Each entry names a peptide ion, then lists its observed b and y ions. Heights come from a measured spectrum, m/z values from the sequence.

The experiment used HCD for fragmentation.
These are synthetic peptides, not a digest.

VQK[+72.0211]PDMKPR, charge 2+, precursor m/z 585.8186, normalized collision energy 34
```
mass=175.119, height=53 = y1
mass=228.134, height=184 = b2
mass=272.172, height=105 = y2
mass=372.197, height=76 = y6++
mass=400.267, height=32 = y3
mass=428.250, height=173 = b3
mass=472.255, height=150 = y7++
mass=531.307, height=262 = y4
mass=536.284, height=17 = y8++
mass=646.334, height=74 = y5
mass=743.387, height=999 = y6
mass=943.503, height=402 = y7
mass=1071.562, height=15 = y8
```

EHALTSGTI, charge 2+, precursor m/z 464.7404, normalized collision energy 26
```
mass=132.102, height=999 = y1
mass=233.150, height=310 = y2
mass=267.109, height=270 = b2
mass=290.171, height=30 = y3
mass=338.146, height=280 = b3
mass=399.193, height=90 = b8++
mass=451.230, height=250 = b4
mass=552.278, height=210 = b5
mass=639.310, height=130 = b6
mass=696.331, height=440 = b7
mass=797.379, height=769 = b8
```

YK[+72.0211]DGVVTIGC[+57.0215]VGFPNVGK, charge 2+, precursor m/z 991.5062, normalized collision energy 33
```
mass=147.113, height=331 = y1
mass=204.134, height=153 = y2
mass=303.203, height=129 = y3
mass=364.187, height=241 = b2
mass=479.214, height=210 = b3
mass=514.298, height=999 = y5
mass=536.235, height=140 = b4
mass=624.824, height=278 = y12++
mass=635.304, height=315 = b5
mass=661.367, height=157 = y6
mass=718.388, height=230 = y7
mass=1034.509, height=198 = y10
```

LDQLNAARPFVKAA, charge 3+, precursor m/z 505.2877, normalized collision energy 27
```
mass=161.092, height=120 = y2
mass=229.118, height=380 = b2
mass=289.187, height=150 = y3
mass=316.692, height=10 = y6++
mass=357.177, height=260 = b3
mass=388.255, height=10 = y4
mass=394.742, height=40 = y7++
mass=430.261, height=110 = y8++
mass=441.743, height=20 = b8++
mass=465.780, height=180 = y9++
mass=470.261, height=50 = b4
mass=522.801, height=549 = y10++
mass=535.324, height=50 = y5
mass=579.343, height=619 = y11++
mass=632.377, height=80 = y6
mass=643.372, height=679 = y12++
mass=677.385, height=30 = b12++
mass=700.886, height=999 = y13++
mass=859.515, height=40 = y8
mass=882.479, height=20 = b8
mass=930.552, height=30 = y9
mass=1044.595, height=70 = y10
```

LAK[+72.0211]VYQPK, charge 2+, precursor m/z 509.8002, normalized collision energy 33
```
mass=147.113, height=565 = y1
mass=185.128, height=240 = b2
mass=244.166, height=999 = y2
mass=372.224, height=103 = y3
mass=385.245, height=509 = b3
mass=417.740, height=197 = y6++
mass=453.258, height=86 = y7++
mass=484.313, height=50 = b4
mass=535.287, height=585 = y4
mass=634.356, height=786 = y5
mass=834.472, height=584 = y6
mass=905.509, height=443 = y7
```

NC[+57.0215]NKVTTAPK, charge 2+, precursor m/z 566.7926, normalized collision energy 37
```
mass=147.113, height=250 = y1
mass=244.166, height=999 = y2
mass=275.081, height=250 = b2
mass=315.203, height=140 = y3
mass=389.124, height=70 = b3
mass=416.250, height=70 = y4
mass=429.756, height=60 = y8++
mass=509.771, height=160 = y9++
mass=517.219, height=40 = b4
mass=517.298, height=220 = y5
mass=616.287, height=40 = b5
mass=616.366, height=200 = y6
mass=717.335, height=30 = b6
mass=744.461, height=100 = y7
mass=818.383, height=10 = b7
mass=858.504, height=140 = y8
mass=889.420, height=40 = b8
mass=1018.535, height=10 = y9
```